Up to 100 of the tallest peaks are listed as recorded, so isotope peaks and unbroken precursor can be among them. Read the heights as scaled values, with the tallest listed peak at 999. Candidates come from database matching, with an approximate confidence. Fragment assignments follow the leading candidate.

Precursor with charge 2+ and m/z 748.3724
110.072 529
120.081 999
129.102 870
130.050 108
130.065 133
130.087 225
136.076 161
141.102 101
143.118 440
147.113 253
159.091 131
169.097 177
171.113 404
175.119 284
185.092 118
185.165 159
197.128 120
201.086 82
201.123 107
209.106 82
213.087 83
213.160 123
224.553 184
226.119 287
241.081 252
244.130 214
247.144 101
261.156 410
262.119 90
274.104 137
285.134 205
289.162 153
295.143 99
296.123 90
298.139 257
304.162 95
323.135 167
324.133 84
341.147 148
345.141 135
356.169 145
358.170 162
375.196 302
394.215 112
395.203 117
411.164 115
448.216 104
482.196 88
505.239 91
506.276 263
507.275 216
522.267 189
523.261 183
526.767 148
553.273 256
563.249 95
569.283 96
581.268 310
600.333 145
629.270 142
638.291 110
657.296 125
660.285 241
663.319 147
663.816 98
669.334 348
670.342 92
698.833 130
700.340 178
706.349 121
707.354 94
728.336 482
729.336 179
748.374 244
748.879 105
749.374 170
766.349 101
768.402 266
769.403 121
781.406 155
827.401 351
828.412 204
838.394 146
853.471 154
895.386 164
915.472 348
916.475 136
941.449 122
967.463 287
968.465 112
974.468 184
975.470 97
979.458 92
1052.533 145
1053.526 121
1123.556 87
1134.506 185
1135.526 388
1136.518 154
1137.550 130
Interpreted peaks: 147.113 y1 | 261.156 y2 | 375.196 y3 | 522.267 y4 | 669.334 y5 | 768.402 y6 | 915.472 y7 | 1052.533 y8 | 526.767 y8(2+) | 1123.556 y9 | 663.319 y11(2+) | 698.833 y12(2+) | 171.113 b2 | 581.268 b6 | 728.336 b7 | 827.401 b8 | 974.468 b9 | 129.102 y1-H2O | 130.087 y1-NH3 | 244.130 y2-NH3 | 358.170 y3-NH3 | 505.239 y4-NH3 | 563.249 b6-H2O | 143.118 a2 | 553.273 a6 | 700.340 a7 | 748.374 prec(2+) | 247.144 internal FV | 262.119 internal FN | 274.104 internal ASD | 285.134 internal HF | 295.143 internal FF | 324.133 internal DAH | 345.141 internal ASDA | 356.169 internal AHF | 394.215 internal FVF | 411.164 internal SDAH | 110.072 imm. H | 120.081 imm. F | 663.816 y11(2+) M+1 | 670.342 y5 M+1 | 729.336 b7 M+1 | 748.879 prec(2+) M+1 | 749.374 prec(2+) M+2 | 769.403 y6 M+1 | 916.475 y7 M+1 | 975.470 b9 M+1
Peptide call: VASDAHFVFFNNK
Assignment confidence: 99%
Other contenders: none
Modified residues: none
Calculated monoisotopic mass: 1494.7256 Da
Precursor mass error: +3.1 ppm
Intensity explained: 57%
Bond coverage: 11 of 12
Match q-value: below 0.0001
From protein: TerD family protein (OGH68_16525, A0ABY6IAE5)
Protein positions: 54-66
Protein's organism: Streptomyces peucetius
Measured neutral mass: 1494.730 Da

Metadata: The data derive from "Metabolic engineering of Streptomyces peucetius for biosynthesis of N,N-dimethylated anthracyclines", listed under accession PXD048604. The sample is from Streptomyces peucetius subsp. caesius. Digest: trypsin. Fragmentation: HCD; instrument: Q Exactive HF.